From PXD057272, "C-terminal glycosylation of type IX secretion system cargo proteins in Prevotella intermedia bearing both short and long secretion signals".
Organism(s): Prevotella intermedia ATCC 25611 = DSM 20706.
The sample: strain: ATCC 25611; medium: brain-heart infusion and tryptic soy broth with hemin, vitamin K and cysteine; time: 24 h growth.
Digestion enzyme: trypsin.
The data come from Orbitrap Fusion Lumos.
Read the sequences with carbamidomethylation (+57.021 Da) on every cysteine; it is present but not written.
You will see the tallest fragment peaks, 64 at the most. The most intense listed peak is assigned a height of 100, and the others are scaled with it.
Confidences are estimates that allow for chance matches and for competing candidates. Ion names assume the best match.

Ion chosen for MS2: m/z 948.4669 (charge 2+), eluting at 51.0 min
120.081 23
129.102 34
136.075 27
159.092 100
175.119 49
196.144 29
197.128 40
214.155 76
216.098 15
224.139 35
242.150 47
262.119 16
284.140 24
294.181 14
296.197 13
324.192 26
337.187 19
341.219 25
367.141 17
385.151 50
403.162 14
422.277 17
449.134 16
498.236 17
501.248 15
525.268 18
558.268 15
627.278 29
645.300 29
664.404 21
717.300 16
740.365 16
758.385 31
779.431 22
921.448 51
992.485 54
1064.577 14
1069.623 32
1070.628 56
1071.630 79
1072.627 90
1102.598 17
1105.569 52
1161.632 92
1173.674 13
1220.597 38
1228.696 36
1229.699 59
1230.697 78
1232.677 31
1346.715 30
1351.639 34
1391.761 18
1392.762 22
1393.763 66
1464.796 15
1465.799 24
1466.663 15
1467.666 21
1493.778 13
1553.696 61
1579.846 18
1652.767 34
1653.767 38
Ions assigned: {"y2 +FK": 294.181, "y3 +K": 422.277, "y5 +EL": 664.404, "y6 +D": 779.431, "y8 +WV": 1064.577, "y9 +P": 1161.632, "y10 +A": 1232.677, "y11 +N": 1346.715, "y12 +F": 1493.778, "b3 +ESW": 403.162, "y1-H2O": 129.102, "b3-H2O": 385.151, "b6-H2O": 717.300, "PWVD internal": 498.236, "PWVDE internal": 627.278, "PWVDEL internal": 740.365, "imm F": 120.081, "imm W": 159.092}
Peptide: ESWFNAPWVDELKFK [confident]
Modifications: none | Elemental formula: C92H126N20O24 | Theoretical neutral mass: 1894.9254 Da | Precursor mass error: -3.2 ppm | Matched intensity: 26% | Bond coverage: 9 of 14 | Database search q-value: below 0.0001 | Stretches of unproven order: E1-W3, W8-V9, E11-L12, F14-K15
Likely also present: QLVSDMDLAYLSGYYR/2 at m/z 947.46, with y1 175.119, b2 242.150, b3 341.219, y3 501.248, y4 558.268, y5 645.300, y6 758.385, y7 921.448, y8 992.485, y9 1105.569, y10 1220.597, y11 1351.639, y12 1466.663, y13 1553.696, y14 1652.767